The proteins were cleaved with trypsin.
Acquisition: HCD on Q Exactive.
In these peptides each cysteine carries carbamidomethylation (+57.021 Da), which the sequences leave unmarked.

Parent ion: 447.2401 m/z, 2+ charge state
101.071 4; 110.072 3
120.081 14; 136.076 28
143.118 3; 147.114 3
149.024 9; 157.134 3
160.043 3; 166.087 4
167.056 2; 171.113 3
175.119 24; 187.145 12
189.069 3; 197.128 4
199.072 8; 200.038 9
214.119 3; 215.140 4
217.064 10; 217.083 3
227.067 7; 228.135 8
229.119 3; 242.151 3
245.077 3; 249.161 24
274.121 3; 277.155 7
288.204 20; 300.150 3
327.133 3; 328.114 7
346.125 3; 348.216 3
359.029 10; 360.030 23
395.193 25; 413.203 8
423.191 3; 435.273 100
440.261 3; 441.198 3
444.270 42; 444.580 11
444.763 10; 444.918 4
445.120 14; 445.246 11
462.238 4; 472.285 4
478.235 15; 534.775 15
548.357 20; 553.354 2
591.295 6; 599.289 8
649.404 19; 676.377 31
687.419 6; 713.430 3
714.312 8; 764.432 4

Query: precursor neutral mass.
Take the m/z, subtract 1.00728, multiply what remains by 2, and you get 892.466 Da.

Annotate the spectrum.
175.12 = y1; 288.20 = y2; 435.27 = y3; 548.36 = y4; 649.40 = y5; 764.43 = y6; 245.08 = b2; 346.13 = b3; 227.07 = b2-H2O; 328.11 = b3-H2O; 441.20 = b4-H2O; 217.08 = a2; 120.08 = imm(F)

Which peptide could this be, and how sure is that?
EDTIFLR
Confidence: very strong, 99%

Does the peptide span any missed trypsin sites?
None were missed.